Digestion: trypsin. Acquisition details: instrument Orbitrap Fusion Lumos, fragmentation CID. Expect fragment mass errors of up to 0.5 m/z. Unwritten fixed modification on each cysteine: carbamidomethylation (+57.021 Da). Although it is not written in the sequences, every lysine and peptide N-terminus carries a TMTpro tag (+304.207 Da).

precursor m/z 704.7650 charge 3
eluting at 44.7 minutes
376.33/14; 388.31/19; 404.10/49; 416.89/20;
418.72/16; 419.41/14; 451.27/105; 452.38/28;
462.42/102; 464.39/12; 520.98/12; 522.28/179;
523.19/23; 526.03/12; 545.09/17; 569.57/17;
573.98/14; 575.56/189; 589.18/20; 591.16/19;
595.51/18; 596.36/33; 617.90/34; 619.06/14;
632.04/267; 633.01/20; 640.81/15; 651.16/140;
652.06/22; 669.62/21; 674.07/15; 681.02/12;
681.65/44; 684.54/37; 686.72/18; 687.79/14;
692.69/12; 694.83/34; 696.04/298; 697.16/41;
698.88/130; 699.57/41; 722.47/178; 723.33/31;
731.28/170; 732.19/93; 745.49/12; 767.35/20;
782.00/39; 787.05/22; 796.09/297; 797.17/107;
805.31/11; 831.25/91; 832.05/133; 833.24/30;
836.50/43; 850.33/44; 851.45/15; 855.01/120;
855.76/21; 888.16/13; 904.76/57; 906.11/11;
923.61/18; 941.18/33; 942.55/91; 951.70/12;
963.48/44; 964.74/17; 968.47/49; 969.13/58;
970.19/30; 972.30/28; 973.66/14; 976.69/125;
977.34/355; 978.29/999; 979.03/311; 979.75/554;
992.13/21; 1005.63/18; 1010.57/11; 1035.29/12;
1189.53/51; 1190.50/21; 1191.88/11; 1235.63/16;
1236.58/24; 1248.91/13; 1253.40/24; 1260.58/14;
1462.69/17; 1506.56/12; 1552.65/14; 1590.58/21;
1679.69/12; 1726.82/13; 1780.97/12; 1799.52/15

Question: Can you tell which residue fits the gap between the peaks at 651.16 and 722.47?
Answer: A difference of 71.31 is observed; it matches alanine (A), residue mass 71.04.

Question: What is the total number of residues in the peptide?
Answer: 11 residues long.

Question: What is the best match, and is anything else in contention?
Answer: VKSPELQAEAK - 99%

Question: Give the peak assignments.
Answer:
  451.27 y1
  522.28 y2
  651.16 y3
  722.47 y4
  850.33 y5
  963.48 y6
  1189.53 y8
  855.01 y10++
  404.10 b1
  836.50 b2
  462.42 b3++
  575.56 b5++
  632.04 b6++
  696.04 b7++
  731.28 b8++
  796.09 b9++
  831.25 b10++
  416.89 y5-H2O++
  787.05 b9-H2O++
  698.88 precursor-H2O+++
  452.38 y1 M+1
  523.19 y2 M+1
  652.06 y3 M+1
  723.33 y4 M+1
  851.45 y5 M+1
  1190.50 y8 M+1

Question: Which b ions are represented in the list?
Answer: b1, b2, b3, b5, b6, b7, b8, b9 and b10.

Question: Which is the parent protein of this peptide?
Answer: Apolipoprotein A-II (APOA2, P02652), residues 52 to 62.

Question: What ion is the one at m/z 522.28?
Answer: m/z: 522.28 | Ion: y2 | Description: the last 2 residues (AK), charge 1+